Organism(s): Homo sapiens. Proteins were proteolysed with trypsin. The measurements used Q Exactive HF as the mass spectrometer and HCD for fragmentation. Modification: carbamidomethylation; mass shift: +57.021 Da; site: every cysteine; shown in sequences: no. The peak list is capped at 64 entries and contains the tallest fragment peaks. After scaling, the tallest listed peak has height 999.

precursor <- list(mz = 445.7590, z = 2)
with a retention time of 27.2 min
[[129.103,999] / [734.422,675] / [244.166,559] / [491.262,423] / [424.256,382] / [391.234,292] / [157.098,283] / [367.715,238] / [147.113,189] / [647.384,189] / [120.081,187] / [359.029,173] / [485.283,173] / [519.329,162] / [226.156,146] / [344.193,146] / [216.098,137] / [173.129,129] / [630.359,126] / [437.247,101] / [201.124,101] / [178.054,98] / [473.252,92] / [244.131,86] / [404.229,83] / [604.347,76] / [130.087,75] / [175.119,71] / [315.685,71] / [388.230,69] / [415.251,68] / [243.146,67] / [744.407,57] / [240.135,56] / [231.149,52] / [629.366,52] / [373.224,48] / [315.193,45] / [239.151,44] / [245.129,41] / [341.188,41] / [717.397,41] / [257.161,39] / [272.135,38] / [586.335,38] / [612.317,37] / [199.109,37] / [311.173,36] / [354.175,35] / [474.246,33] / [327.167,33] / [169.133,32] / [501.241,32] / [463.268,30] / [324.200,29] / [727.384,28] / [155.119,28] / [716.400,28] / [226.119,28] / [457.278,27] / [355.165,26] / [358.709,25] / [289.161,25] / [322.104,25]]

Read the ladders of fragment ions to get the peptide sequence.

The 2+ precursor ion, m/z 445.7590, has neutral mass 889.503 Da.

Series: y; read from: C-terminus; start: water plus a proton (19.018):
y1 147.113: +128.095 = K
y2 244.166: +97.053 = P
y3 391.234: +147.068 = F
y4 519.329: +128.095 = K
y5 647.384: +128.055 = Q
y6 734.422: +87.038 = S
Gap between the last y ion and the whole peptide (MH+): 156.09 = tentatively R, or G + V, order unknown

Stepping through the b ions from the N-terminus, beginning from a proton (1.007):
b 157.098: +156.091 = tentatively R, or G + V, order unknown
b 244.131: +87.033 = S
b 744.407: +500.276 = a gap that this step does not resolve
Last b -> MH+ - H2O (whole peptide): 128.09 = K

Result: {156.091}SQKFPK, incomplete where a mass is shown.

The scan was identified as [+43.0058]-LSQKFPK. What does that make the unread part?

156.091 Da is [+43.0058]-L, whose residues add up to 156.090.
Peptide mass: 889.502 Da (calculated).

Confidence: fairly high, 85%
Labelled peaks: F immonium 120.081 | a1 129.103 | y1-NH3 130.087 | y1 147.113 | b1 157.098 | int. SQ 216.098 | b2-H2O 226.119 | y2-H2O 226.156 | b2 244.131 | y2 244.166 | int. FP 245.129 | int. QK 257.161 | y5-NH3++ 315.685 | y5++ 324.200 | a3 344.193 | b3-H2O 354.175 | b3-NH3 355.165 | y6-H2O++ 358.709 | y6++ 367.715 | y3-H2O 373.224 | y3 391.234 | int. QKF 404.229 | prec-NH3++ 437.247 | int. SQKF 491.262 | y4 519.329 | y5-NH3 630.359 | y5 647.384 | y6-NH3 717.397 | b6-NH3 727.384 | y6 734.422 | b6 744.407